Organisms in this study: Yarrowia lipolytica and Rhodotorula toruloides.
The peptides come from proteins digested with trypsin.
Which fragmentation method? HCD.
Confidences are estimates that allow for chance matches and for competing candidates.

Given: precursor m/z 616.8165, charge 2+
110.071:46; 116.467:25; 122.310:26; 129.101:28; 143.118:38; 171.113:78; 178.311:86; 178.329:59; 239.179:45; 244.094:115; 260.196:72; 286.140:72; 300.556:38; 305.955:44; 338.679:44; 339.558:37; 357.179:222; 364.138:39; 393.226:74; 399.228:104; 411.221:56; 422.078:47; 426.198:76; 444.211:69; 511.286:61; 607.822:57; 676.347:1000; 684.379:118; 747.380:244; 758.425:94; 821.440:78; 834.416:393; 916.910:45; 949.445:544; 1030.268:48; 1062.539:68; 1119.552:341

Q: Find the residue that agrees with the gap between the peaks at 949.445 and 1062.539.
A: The residue mass of leucine or isoleucine (L/I) is 113.084, which matches the gap of 113.094.

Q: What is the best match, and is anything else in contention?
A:
  IGLDSAPADFAR | 0.99

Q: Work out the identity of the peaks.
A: 393.226 y3; 676.347 y6; 338.679 y6²⁺; 747.380 y7; 834.416 y8; 949.445 y9; 1062.539 y10; 1119.552 y11; 171.113 b2; 399.228 b4; 143.118 a2; 607.822 precursor-H2O²⁺; 286.140 internal GLD

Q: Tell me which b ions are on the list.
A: b2 and b4.

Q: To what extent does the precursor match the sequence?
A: That is an error of -1.0 ppm, since the calculated m/z is 616.8171.

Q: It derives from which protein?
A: RHTO0S21e02080g1_1 (RHTO0S_21e02080g, A0A061BHT1, Rhodotorula toruloides), residues 393 to 404; number of other genes with the same peptide: 1.

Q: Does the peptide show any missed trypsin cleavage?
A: No.